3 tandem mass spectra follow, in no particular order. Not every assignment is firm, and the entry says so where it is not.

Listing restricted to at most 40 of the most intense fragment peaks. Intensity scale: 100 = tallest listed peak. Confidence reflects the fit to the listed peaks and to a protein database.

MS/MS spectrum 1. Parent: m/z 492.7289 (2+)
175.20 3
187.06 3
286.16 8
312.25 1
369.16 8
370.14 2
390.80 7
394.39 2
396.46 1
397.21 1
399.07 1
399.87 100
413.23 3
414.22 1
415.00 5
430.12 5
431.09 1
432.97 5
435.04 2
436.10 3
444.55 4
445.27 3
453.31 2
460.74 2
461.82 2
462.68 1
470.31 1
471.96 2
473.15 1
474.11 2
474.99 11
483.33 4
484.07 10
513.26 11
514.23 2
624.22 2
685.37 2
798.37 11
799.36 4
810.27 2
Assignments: y1 +R (175.20) | b2 +[Acetyl]-DQ (286.16) | b3 or y3 (399.87)
Putative IDs: {"[Acetyl]-DQNANQPR": "35%", "DQINSDHR": "5%", "something unlisted": "60%"}
Measured neutral mass: 983.443 Da

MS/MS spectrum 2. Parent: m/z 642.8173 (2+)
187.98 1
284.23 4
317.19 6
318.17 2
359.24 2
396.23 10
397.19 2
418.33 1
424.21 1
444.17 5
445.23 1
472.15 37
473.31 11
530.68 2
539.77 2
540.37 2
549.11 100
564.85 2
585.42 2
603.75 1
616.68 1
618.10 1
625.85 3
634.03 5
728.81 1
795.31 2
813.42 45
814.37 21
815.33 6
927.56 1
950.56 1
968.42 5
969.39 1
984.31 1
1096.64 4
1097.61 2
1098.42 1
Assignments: y6 (813.42) | y9 +IGL (1096.64) | y9^2 (549.11) | b4 (359.24) | b5 +L (472.15) | b6 +L (585.42) | b9 +YSD (950.56) | y2-18 (317.19) | y9-18^2 (539.77) | b3-18 (284.23) | parent-18^2 (634.03) | b5 M+1 (473.31) | y6 M+1 (814.37) | y9 M+1 (1097.61)
Putative IDs: {"TSIGLLYSDC[Carbamidomethyl]R": "70%", "something unlisted": "30%"}
Measured neutral mass: 1283.620 Da

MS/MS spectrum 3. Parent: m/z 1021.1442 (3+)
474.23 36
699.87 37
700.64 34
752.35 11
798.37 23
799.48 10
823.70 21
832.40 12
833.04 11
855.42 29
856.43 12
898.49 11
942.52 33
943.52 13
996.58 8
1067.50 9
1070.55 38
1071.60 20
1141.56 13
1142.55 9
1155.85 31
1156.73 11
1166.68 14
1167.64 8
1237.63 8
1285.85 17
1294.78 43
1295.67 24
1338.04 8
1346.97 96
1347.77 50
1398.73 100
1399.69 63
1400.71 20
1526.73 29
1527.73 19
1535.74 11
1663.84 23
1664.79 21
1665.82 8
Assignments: no ion series assigned
Putative IDs: no confident match
Measured neutral mass: 3060.411 Da

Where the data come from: This one is from Mus musculus. Sample conditions: treatment: pulsed SILAC heavy lysine diet. The sample was digested using trypsin. Which fragmentation method? CID. Low-resolution MS/MS; allow 0.5 m/z on fragment masses.